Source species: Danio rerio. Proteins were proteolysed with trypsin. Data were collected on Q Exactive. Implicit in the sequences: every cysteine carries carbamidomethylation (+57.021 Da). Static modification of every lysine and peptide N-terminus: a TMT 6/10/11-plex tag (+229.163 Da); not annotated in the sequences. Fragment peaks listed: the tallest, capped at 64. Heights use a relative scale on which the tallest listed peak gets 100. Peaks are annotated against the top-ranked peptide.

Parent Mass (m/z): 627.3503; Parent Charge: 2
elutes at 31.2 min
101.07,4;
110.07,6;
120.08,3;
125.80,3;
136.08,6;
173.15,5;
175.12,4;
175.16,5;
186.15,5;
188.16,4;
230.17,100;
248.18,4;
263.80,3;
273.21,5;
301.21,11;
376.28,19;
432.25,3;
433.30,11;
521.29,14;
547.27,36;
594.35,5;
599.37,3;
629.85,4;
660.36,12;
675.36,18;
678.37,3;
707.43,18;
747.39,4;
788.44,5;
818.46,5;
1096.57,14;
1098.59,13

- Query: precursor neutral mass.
  In daltons, 1252.686, from (m/z − 1.00728) × 2.

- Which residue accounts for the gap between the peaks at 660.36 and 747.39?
  Here the gap is 87.03, a match for serine (S) with its residue mass of 87.03.

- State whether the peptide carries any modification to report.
  Nope.

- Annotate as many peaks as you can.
  m/z 376.28: y1 +K
m/z 594.35: y3 +SM
m/z 707.43: y4 +L
m/z 301.21: b1 +A
m/z 432.25: b2 +M
m/z 547.27: b3 +D
m/z 660.36: b4 +L
m/z 747.39: b5 +S
m/z 273.21: a1
m/z 230.17: whole tag

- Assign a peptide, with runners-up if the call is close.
  AMDLSMK (98%)

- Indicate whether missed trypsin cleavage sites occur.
  No missed sites.